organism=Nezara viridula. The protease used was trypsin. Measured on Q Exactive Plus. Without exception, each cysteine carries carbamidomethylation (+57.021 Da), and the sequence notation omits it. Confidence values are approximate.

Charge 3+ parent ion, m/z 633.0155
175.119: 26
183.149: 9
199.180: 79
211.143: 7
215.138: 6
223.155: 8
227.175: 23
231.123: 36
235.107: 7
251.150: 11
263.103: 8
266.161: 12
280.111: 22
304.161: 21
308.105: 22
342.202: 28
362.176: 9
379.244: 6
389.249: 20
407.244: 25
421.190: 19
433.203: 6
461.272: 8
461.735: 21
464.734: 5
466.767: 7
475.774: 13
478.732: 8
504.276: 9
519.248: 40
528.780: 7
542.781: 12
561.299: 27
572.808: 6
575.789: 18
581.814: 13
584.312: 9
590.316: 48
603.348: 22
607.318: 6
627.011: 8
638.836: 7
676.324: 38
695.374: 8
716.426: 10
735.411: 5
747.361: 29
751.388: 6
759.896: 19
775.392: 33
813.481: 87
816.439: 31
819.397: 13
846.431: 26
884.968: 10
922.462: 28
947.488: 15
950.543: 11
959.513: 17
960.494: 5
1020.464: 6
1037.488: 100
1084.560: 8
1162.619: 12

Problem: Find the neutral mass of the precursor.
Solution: That works out to 1896.025 Da: (m/z − 1.00728) × 3.

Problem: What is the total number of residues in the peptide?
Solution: A total of 16 residues.

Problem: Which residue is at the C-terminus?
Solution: R = arginine.

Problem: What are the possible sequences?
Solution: KHLEINPDHPIVDTLR (0.99)

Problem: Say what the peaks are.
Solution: y7 (813.481); y15+++ (590.316); y14++ (816.439); y1 (175.119); y7++ (407.244); y5 (603.348); y3 (389.249); y13++ (759.896); b8 (947.488); y8++ (475.774); y10++ (581.814); b9++ (542.781); b2 (266.161); y10 (1162.619); y8 (950.543); y6 (716.426); y15++ (884.968); y4 (504.276); b9 (1084.560); p-H2O+++ (627.011); y12++ (695.374); y11++ (638.836); y8-H2O++ (466.767); y13-NH3++ (751.388); y10-H2O++ (572.808); b3 (379.244); b6 (735.411)
Probably co-isolated: CFIVGADNVGSK (2+, m/z 633.81): b2 (308.105); b3 (421.190); y8 (747.361); y9 (846.431); y10 (959.513)